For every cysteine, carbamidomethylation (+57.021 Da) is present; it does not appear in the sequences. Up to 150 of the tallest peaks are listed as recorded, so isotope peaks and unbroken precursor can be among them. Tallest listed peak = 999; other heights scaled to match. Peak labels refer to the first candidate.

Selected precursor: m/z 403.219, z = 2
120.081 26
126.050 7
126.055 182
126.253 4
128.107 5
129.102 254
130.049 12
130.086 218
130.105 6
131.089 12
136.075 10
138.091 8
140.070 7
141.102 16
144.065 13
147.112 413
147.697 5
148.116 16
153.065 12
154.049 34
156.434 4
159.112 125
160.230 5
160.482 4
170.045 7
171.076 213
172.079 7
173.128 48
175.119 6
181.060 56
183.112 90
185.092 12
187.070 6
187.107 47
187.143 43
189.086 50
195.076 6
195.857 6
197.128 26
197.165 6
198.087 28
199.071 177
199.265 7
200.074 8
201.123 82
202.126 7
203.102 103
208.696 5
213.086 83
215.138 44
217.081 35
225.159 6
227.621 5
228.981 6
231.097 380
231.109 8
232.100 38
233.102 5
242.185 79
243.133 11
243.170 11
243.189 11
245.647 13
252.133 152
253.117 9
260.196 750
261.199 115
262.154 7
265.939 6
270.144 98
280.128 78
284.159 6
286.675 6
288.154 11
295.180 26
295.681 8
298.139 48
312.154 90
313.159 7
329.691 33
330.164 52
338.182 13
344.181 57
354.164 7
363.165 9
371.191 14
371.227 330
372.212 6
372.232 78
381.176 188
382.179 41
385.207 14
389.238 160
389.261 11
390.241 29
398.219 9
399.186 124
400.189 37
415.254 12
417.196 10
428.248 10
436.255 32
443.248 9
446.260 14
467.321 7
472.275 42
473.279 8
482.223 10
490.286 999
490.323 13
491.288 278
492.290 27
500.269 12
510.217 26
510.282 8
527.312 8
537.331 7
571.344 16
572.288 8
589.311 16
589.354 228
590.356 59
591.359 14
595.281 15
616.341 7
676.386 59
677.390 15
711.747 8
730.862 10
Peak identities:
147.112  y1+
260.196  y2+
389.238  y3+
490.286  y4+
245.647  y4++
589.354  y5+
295.180  y5++
676.386  y6+
217.081  b2+
417.196  b4+
129.102  y1-H2O+
130.086  y1-NH3+
242.185  y2-H2O+
243.170  y2-NH3+
371.227  y3-H2O+
372.212  y3-NH3+
472.275  y4-H2O+
571.344  y5-H2O+
329.691  y6-H2O++
199.071  b2-H2O+
298.139  b3-H2O+
399.186  b4-H2O+
189.086  a2+
288.154  a3+
159.112  SV-CO internal
173.128  VT-CO internal
183.112  VT-H2O internal
187.107  SV internal
201.123  VT internal
203.102  TE-CO internal
213.086  TE-H2O internal
215.138  EI-CO internal
231.097  TE internal
243.133  EI internal
312.154  VTE-H2O internal
330.164  VTE internal
344.181  TEI internal
443.248  VTEI internal
130.105  y1-H2O+ 13C
131.089  y1-NH3+ 13C
148.116  y1+ 13C
200.074  b2-H2O+ 13C
202.126  VT internal 13C
232.100  TE internal 13C
233.102  TE internal 13C2
243.189  y2-H2O+ 13C
261.199  y2+ 13C
295.681  y5++ 13C
313.159  VTE-H2O internal 13C
372.232  y3-H2O+ 13C
390.241  y3+ 13C
400.189  b4-H2O+ 13C
473.279  y4-H2O+ 13C
491.288  y4+ 13C
492.290  y4+ 13C2
590.356  y5+ 13C
591.359  y5+ 13C2
677.390  y6+ 13C
Proposed peptide: ESVTEIK [confident, 99%]
PTMs: none
Theoretical neutral mass: 804.4229 Da
Cleavages seen: 6 of 6
Organism: Saccharomyces cerevisiae
Precursor neutral mass: 804.423 Da
Order taken from the database: none

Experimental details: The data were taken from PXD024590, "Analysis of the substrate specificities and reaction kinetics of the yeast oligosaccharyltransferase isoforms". Sample organism: Saccharomyces cerevisiae. Experimental condition: strain: BY4742 derivative; material: purified oligosaccharyltransferase complex; genotype: OST3 complex only (ost6 deletion, OST3 overexpression, OST4-1D4 tag); extract: tryptic peptides, EndoH deglycosylated. Protein cleavage by trypsin. The mass spectrometer used was Q Exactive, with HCD as the fragmentation method.